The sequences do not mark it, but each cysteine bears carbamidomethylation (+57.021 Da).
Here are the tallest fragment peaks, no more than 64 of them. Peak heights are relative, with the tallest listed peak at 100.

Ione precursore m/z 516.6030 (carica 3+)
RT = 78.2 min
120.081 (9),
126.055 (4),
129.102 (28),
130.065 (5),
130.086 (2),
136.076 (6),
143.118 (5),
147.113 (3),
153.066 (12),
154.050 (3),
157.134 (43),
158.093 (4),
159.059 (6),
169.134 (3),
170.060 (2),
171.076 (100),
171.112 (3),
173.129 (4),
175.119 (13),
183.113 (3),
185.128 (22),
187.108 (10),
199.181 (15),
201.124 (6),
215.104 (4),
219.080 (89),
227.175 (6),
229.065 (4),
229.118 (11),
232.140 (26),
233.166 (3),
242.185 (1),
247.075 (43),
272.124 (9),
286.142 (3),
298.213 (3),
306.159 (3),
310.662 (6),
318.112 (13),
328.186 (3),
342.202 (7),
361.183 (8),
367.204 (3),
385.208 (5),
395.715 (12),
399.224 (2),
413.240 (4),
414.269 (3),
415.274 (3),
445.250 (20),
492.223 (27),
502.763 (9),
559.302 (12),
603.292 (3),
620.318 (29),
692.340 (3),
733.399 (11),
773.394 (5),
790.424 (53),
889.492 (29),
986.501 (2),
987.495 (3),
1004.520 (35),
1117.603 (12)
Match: DMAIIDVGLKMEGR
Assignment confidence: 99%
PTMs: none; Chemical formula: C65H114N18O21S2; Calculated monoisotopic mass: 1546.7847 Da; Mass error: +1.6 ppm; Matched intensity: 75%; Bond coverage: 12 of 13; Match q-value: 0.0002; Precursor neutral mass: 1546.787 Da
Ion assignments:
  219.08 a2
  790.42 y7
  247.08 b2
  157.13 internal-AI-CO
  1004.52 y9
  620.32 y5
  889.49 y8
  492.22 y4
  232.14 y2
  185.13 internal-AI
  445.25 y8++
  199.18 internal-II-CO
  318.11 b3
  175.12 y1
  1117.60 y10
  395.72 y7++
  559.30 y10++
  229.12 internal-ID
  733.40 y6
  187.11 internal-DV-CO
  272.12 internal-DVG
  502.76 y9++
  361.18 y3
  342.20 internal-IID
  310.66 y5++
  201.12 internal-ID-CO
  227.18 internal-II
  773.39 y7-NH3
  385.21 internal-IDVG
  143.12 internal-GL-CO
  158.09 y1-NH3
  413.24 internal-AIID
  215.10 internal-DV
  229.07 b2-H2O
  987.50 y9-NH3
  603.29 y5-NH3
  367.20 y6++
  171.11 internal-GL
  298.21 internal-AII
  328.19 internal-IDV
  986.50 y9-H2O
  242.19 internal-LK

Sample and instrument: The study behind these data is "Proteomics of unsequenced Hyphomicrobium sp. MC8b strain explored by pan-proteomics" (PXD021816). Organism: Hyphomicrobium sp. MC8b. Sample details: strain: MC8b; material: cells; medium: mineral minimal medium; time: exponential phase; genome: PRJEB40967. Cleavage enzyme: trypsin. For these measurements the instrument was Q Exactive HF.